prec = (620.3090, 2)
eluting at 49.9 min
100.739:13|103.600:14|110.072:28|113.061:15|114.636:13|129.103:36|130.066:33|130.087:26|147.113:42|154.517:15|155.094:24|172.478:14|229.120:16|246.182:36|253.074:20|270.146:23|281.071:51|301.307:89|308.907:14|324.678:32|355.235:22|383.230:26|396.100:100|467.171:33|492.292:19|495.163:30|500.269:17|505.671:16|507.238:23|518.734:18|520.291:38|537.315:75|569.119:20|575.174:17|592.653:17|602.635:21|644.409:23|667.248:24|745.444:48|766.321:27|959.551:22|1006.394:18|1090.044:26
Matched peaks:
147.11	y1 +K
246.18	y2 +V
644.41	y6
745.44	y7 +T
959.55	y9 +DV
281.07	b2 +C[+39.9949]H
396.10	b3 +D
495.16	b4 +V
667.25	b6 +TA
766.32	b7 +V
129.10	y1-18
130.09	y1-17
253.07	a2
467.17	a4
110.07	imm H
Call: C[+39.9949]HDVTAVVEVK 75%
Observed mass: 1238.603 Da

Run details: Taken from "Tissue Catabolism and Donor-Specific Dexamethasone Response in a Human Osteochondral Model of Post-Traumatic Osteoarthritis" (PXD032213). Organism of origin: Homo sapiens. Sample conditions: material: articular cartilage; clinical group: normal (Collins grade 0-1); treatment: no treatment; time: 21 days culture; medium: low-glucose phenol red-free DMEM. Digestion of the proteins employed trypsin. Fragmentation was carried out by HCD, with Q Exactive HF-X as the instrument.